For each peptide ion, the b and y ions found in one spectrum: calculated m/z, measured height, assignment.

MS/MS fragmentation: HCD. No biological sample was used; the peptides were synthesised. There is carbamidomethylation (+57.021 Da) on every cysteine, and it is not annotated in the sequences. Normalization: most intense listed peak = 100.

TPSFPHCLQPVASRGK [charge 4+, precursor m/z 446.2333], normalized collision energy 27
147.113 7 y1+
199.108 8 b2+
204.134 1 y2+
259.656 4 y5++
286.140 1 b3+
309.190 1 y6++
334.164 2 b6++
357.716 28 y7++
372.538 1 y10+++
414.179 5 b7++
418.224 1 y11+++
433.208 1 b4+
447.267 14 y4+
450.575 5 y12+++
470.721 10 b8++
499.598 2 y13+++
518.305 100 y5+
528.609 9 y14+++
534.750 48 b9++
558.303 7 y10++
560.959 19 y15+++
583.277 3 b10++
617.373 9 y6+
626.833 3 y11++
632.811 1 b11++
675.359 14 y12++
714.426 30 y7+
748.893 2 y13++
792.409 2 y14++
827.350 1 b7+
842.484 2 y8+
940.435 2 b8+
1068.493 1 b9+
1115.599 1 y10+

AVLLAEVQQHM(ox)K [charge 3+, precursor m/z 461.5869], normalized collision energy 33
147.113 34 y1+
171.113 100 b2+
284.197 23 b3+
294.148 24 y2+
393.700 24 y6++
431.207 30 y3+
458.221 24 y7++
493.740 97 y8++
550.282 74 y9++
559.266 15 y4+
606.824 44 y10++
687.324 27 y5+
696.429 12 b7+
786.393 32 y6+
824.488 10 b8+
915.435 18 y7+
986.472 45 y8+
1099.556 5 y9+

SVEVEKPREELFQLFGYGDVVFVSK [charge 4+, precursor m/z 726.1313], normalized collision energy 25
147.113 10 y1+
187.108 18 b2+
234.145 43 y2+
333.213 16 y3+
415.219 24 b4+
480.282 40 y4+
507.269 8 y9++
524.607 29 b13+++
544.261 9 b5+
562.302 10 b14+++
579.350 37 y5+
609.314 16 y11++
611.324 6 b15+++
648.843 7 b11++
672.356 5 b6+
678.419 10 y6+
722.378 30 b12++
786.407 100 b13++
793.445 17 y7+
829.769 18 y21+++
842.949 94 b14++
850.467 76 y8+
916.483 37 b15++
944.994 53 b16++
1013.530 21 y9+
1070.552 47 y10+
1112.550 9 b19++
1162.084 12 b20++
1211.618 8 b21++
1217.620 8 y11+

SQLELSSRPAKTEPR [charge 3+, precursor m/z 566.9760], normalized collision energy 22
175.119 1 y1+
216.098 37 b2+
272.172 17 y2+
329.182 9 b3+
399.727 2 y7++
451.241 2 b8++
458.225 6 b4+
477.778 1 y8++
502.262 1 y4+
521.294 5 y9++
535.285 1 b10++
564.810 24 y10++
571.309 2 b5+
621.352 29 y11++
630.357 1 y5+
649.857 1 b12++
658.341 1 b6+
685.873 48 y12++
714.378 24 b13++
742.415 100 y13++
798.447 4 y7+
901.474 1 b8+

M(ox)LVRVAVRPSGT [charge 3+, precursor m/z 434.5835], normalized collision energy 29
120.066 17 y1+
177.087 3 y2+
258.652 12 b4++
261.127 4 b2+
264.119 1 y3+
308.186 4 b5++
343.705 2 b6++
360.195 3 b3+
361.172 6 y4+
471.289 5 b8++
471.778 23 y9++
516.296 5 b4+
517.273 7 y5+
521.312 100 y10++
563.332 3 b10++
577.854 53 y11++
591.842 9 b11++
615.365 3 b5+
616.341 18 y6+
686.402 1 b6+
687.378 8 y7+
786.447 4 y8+

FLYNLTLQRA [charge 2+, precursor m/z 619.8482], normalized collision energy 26
246.156 8 y2+
261.160 49 b2+
351.219 1 y6++
374.215 13 y3+
408.240 1 y7++
424.223 8 b3+
487.299 23 y4+
489.772 12 y8++
538.266 8 b4+
546.314 3 y9++
575.324 2 b9++
588.346 69 y5+
651.350 8 b5+
701.430 30 y6+
752.398 2 b6+
815.473 58 y7+
865.482 1 b7+
978.537 100 y8+
1091.621 6 y9+

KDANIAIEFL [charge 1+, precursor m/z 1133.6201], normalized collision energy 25
429.209 6 b4+
542.293 41 b5+
613.330 44 b6+
726.414 100 b7+
855.457 93 b8+
1002.525 83 b9+

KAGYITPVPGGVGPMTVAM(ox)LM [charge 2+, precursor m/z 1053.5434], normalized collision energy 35
150.058 6 y1+
257.161 8 b3+
263.142 20 y2+
410.178 22 y3+
420.224 9 b4+
481.215 11 y4+
533.308 33 b5+
599.335 8 b13++
634.356 58 b6+
647.861 9 b14++
713.382 11 b15++
731.409 9 b7+
763.905 17 b16++
813.440 12 b17++
830.477 100 b8+
848.958 6 b18++
966.446 9 y9+
1041.573 12 b11+
1140.641 41 b12+
1197.663 42 b13+
1276.610 20 y13+

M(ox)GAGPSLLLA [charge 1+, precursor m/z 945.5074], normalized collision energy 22
333.123 3 b4+
430.175 3 b5+
517.208 10 b6+
613.392 16 y6+
630.292 36 b7+
670.413 24 y7+
741.451 6 y8+
743.376 82 b8+
856.460 100 b9+